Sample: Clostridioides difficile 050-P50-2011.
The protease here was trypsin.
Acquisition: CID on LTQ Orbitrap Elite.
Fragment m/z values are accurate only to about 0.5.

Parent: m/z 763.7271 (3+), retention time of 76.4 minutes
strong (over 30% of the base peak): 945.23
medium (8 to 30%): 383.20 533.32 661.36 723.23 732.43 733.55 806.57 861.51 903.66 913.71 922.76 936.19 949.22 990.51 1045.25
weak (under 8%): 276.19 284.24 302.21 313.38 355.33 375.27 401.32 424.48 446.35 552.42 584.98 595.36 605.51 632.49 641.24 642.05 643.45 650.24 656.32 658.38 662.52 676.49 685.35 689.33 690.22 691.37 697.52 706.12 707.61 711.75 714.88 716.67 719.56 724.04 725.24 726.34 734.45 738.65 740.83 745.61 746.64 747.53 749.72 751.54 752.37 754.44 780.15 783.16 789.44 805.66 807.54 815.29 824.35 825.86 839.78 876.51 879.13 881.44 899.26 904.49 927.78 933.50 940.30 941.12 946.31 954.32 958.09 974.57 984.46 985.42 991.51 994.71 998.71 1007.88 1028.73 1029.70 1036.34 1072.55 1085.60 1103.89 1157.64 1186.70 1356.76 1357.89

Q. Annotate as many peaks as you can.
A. 276.19 = y2 | 375.27 = y3 | 446.35 = y4 | 533.32 = y5 | 661.36 = y6 | 732.43 = y7 | 861.51 = y8 | 990.51 = y9 | 552.42 = y10(2+) | 676.49 = y12(2+) | 733.55 = y13(2+) | 945.23 = y17(2+) | 1045.25 = y19(2+) | 302.21 = b3 | 401.32 = b4 | 1085.60 = b10 | 922.76 = b17(2+) | 936.19 = y17-H2O(2+) | 383.20 = b4-H2O | 913.71 = b17-H2O(2+) | 949.22 = b18-H2O(2+) | 662.52 = y6 isotope | 991.51 = y9 isotope

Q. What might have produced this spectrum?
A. SLTVPNLVNM[Oxidation]TLEEAQSAVEK
Confidence in the match: 99%
Other contenders: none found

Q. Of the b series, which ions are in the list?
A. b3, b4, b10 and b17.

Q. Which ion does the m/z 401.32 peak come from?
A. It is b4 at m/z 401.32: the first 4 residues (SLTV), charge 1+.

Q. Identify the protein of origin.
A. non-specific serine/threonine protein kinase (pknB, A0A9P3WRT1), residues 408 to 428; the same sequence is also encoded elsewhere (other genes: 3).

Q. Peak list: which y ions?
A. y2, y3, y4, y5, y6, y7, y8, y9, y10, y12, y13, y17 and y19.